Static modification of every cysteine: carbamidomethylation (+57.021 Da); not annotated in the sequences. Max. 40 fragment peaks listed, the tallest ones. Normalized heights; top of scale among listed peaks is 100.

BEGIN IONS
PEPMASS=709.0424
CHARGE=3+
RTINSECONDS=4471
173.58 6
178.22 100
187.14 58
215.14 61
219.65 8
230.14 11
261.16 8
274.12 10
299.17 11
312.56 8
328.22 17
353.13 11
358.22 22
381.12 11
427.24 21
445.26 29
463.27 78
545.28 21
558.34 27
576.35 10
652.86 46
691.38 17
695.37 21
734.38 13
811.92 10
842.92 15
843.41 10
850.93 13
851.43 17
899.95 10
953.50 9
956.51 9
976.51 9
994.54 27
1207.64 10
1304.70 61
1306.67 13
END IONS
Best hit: TLLLCGYPNVGK[+114.0429]SSFINK
Assignment confidence: very strong, 98%
Chemical formula: C95H153N25O28S | Error: +0.8 ppm | Matched intensity: 44% | Cleavages seen: 9 of 17 | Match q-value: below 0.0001 | Protein's organism: Homo sapiens
Interpreted peaks: 215.14 b2, 1304.70 y11, 187.14 a2, 652.86 y11 2+, 994.54 y8, 695.37 y6, 328.22 b3, 842.92 y14 2+, 734.38 y12 2+, 381.12 int. CGY, 1207.64 y10, 274.12 int. LC, 976.51 y8-H2O, 261.16 y2

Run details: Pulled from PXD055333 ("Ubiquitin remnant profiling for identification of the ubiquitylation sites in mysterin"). Biological source: Homo sapiens. Experimental condition: strain: HEK293T; material: cells; genotype: mysterin RING finger and ATPase mutant (H4014N/K2426A/K2775A) overexpression; extract: K-ε-GG ubiquitin remnant peptide enrichment. enzyme=trypsin. Instrument: Orbitrap Fusion Lumos (fragmentation by HCD).